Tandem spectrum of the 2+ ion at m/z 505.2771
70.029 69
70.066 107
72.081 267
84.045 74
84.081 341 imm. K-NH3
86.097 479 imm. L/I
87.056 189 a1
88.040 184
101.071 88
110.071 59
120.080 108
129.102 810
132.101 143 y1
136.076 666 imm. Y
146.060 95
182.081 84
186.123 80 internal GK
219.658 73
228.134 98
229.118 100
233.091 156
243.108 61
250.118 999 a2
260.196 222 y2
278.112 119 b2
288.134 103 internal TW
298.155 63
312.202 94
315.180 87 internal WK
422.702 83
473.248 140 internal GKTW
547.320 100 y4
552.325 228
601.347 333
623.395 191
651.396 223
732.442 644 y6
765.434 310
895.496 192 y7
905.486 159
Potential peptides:
  NYGKTWKI (fairly high)
Mods: none
Monoisotopic mass: 1008.5393 Da
Precursor error: +0.4 ppm
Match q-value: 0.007
From protein: Ribitol-5-phosphate transferase FKTN (FKTN, O75072)
Protein's organism: Homo sapiens
Measured neutral mass: 1008.540 Da
Order not fixed by the main ion series: G3-K4, T5-W6

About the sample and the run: Species sampled: Homo sapiens. The sample: extract: MHC class I immunoprecipitated peptides. The analysis was done without digesting the sample with a protease. Tandem mass spectra were obtained on orbitrap.